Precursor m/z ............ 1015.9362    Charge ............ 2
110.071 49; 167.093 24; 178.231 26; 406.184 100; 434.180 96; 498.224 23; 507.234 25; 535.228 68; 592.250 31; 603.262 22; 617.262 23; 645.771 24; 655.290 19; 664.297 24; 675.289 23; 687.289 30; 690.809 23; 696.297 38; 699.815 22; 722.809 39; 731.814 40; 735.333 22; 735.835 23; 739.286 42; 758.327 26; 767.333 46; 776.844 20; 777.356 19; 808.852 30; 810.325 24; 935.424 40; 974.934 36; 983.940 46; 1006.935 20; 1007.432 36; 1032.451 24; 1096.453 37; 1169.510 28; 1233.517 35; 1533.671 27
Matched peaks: {"110.071": "immonium H", "406.184": "a4", "434.180": "b4", "498.224": "y5", "507.234": "a5", "535.228": "b5", "592.250": "b6", "617.262": "b13^2+", "645.771": "b14^2+", "675.289": "b7-64", "687.289": "b15-18^2+", "696.297": "b15^2+", "722.809": "b16-18^2+", "731.814": "b16^2+", "739.286": "b7", "758.327": "b17-18^2+", "767.333": "b17^2+", "808.852": "b18-18^2+", "810.325": "b8", "935.424": "y10", "983.940": "p-64^2+", "1006.935": "p-18^2+", "1007.432": "p-17^2+", "1032.451": "b12-64", "1096.453": "b12", "1169.510": "b13-64", "1233.517": "b13", "1533.671": "b17"}
Best candidate: (pyro)-QQGHTGM(ox)AGTGAHGTAATGGTY
Match probability: 0.99
Modified residues: cyclisation to pyroglutamate on the N-terminus and oxidation on M7
Monoisotopic mass: 2029.8548 Da
Explained intensity: 79%
Backbone bonds with an ion: 11 of 21
Residues whose order the peaks leave open: Q1-H4, G9-A12, T18-Y22

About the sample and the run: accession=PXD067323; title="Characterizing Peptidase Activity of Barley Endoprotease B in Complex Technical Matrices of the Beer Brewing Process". Species listed for the study: Hordeum vulgare subsp. vulgare and Komagataella phaffii. Protease: none. Instrument: Orbitrap Fusion Lumos; fragmentation: HCD.